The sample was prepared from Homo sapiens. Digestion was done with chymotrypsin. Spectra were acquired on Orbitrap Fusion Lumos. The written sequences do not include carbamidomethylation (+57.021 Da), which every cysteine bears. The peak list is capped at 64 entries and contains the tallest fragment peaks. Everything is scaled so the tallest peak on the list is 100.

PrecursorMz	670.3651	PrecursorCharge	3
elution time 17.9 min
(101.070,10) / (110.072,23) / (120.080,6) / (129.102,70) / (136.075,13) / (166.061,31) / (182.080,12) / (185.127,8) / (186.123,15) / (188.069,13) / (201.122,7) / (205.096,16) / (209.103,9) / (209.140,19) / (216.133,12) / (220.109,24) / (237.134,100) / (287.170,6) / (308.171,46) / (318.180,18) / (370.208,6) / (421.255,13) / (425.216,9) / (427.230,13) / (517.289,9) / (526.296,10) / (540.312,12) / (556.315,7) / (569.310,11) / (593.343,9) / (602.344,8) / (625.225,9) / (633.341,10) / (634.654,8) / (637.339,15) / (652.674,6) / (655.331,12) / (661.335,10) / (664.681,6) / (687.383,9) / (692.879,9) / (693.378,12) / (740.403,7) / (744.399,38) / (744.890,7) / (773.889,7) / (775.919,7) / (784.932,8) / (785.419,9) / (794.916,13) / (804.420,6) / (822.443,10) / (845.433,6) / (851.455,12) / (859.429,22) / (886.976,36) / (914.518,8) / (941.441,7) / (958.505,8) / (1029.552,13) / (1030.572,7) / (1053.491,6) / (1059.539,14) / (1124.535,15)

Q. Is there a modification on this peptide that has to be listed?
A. None.

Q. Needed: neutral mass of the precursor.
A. 2008.073 Da, i.e. (m/z − 1.00728) × 3.

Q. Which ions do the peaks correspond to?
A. 101.070 [imm Q], 110.072 [imm H], 185.127 [int(AI)], 186.123 [int(GK)], 201.122 [int(TV)], 205.096 [y1], 209.103 [int(HA)], 209.140 [a2], 237.134 [b2], 308.171 [b3], 318.180 [y2], 370.208 [int(PSGK)], 421.255 [b4], 517.289 [b10-H2O^2+], 526.296 [b10^2+], 593.343 [b6], 633.341 [b12^2+], 637.339 [y18^3+], 664.681 [precursor-NH3^3+], 687.383 [y6], 744.399 [y7], 744.890 [b15-H2O^2+], 773.889 [b16-NH3^2+], 794.916 [y15^2+], 822.443 [b8], 851.455 [y16^2+], 859.429 [y8], 886.976 [y17^2+], 958.505 [y9], 1059.539 [y10]

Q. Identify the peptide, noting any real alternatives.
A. {"VHAITATQKTVDGPSGKLW": "99%"}